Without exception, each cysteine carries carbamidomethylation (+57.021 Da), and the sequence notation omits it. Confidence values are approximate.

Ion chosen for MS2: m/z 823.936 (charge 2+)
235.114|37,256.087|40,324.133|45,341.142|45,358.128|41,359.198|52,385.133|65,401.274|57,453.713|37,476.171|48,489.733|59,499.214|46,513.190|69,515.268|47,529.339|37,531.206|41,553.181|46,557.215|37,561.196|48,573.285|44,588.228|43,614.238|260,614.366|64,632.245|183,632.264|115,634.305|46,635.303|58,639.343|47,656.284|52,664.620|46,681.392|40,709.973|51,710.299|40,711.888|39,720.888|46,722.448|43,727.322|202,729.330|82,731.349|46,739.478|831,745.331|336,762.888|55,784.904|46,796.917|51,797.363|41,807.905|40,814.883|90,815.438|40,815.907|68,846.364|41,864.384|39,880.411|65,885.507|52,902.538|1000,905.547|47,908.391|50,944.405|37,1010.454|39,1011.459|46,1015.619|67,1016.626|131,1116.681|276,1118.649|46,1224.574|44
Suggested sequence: DGTEQTIYPIQIIR
Reliability: 90%
Runners-up: nothing close
Modified residues: none
Intensity explained: 59%
Cleavages seen: 5 of 13
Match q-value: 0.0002
Protein: Probable inactive serine protease 37 (Prss37, Q9DAA4)
Position in protein: 74-87
Stretches of unproven order: D1-Q5, P9-I10, Q11-R14
Peak identities: 529.339 = y4+; 739.478 = y6+; 902.538 = y7+; 1015.619 = y8+; 1116.681 = y9+; 531.206 = b5+; 632.245 = b6+; 745.331 = b7+; 908.391 = b8+; 722.448 = y6-NH3+; 885.507 = y7-NH3+; 256.087 = b3-H2O+; 385.133 = b4-H2O+; 513.190 = b5-H2O+; 614.238 = b6-H2O+; 727.322 = b7-H2O+

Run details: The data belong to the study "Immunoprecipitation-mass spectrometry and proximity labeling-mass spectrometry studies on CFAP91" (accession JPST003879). Sample species: Mus musculus. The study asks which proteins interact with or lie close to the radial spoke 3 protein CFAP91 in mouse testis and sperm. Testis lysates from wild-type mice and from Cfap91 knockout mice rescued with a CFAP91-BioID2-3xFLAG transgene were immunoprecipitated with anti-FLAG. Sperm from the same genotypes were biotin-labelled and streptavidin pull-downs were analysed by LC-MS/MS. Recorded for this sample: method: nanoLC-MS/MS, timsTOF Pro. The proteins were cleaved with trypsin.